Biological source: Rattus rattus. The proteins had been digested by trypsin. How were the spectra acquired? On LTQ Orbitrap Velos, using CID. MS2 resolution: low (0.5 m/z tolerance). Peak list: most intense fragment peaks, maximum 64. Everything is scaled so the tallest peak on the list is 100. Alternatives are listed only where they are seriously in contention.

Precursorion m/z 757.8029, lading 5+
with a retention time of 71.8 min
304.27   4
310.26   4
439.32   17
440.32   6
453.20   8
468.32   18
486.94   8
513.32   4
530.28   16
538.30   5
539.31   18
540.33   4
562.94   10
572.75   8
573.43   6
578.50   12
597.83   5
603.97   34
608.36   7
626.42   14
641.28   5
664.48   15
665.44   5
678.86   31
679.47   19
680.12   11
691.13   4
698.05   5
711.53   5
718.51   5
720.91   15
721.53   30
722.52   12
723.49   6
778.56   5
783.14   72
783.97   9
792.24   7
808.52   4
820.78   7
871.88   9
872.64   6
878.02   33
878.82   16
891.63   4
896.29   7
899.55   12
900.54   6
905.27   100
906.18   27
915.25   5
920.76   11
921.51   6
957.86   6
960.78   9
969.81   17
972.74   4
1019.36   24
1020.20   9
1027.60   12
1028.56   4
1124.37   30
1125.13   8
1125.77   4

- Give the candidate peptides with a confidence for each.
  (itraq8)-YASIC(cam)QQNGIVPIVEPEILPDGDHDLK(itraq8)R (90%)

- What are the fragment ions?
  304.27 y(2)^2; 468.32 b(1); 486.94 y(5)^2; 539.31 b(2); 540.33 b(2) M+1; 578.50 b(7)^2; 608.36 b(3)-H2O; 626.42 b(3); 678.86 y(9)^2; 680.12 y(15)^3; 721.53 b(4)-H2O; 722.52 b(4)-H2O M+1; 783.14 y(18)^3; 899.55 b(5); 900.54 b(5) M+1; 905.27 y(13)^2; 960.78 y(14)-H2O^2; 969.81 y(14)^2; 972.74 y(5); 1019.36 y(15)^2; 1027.60 b(6); 1028.56 b(6) M+1; 1124.37 y(17)^2

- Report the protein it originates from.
  Fructose-bisphosphate aldolase C (Aldoc, P09117, Rattus norvegicus), residues 174 to 201 (shared; other genes: 2).

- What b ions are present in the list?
  b1, b2, b3, b5, b6 and b7.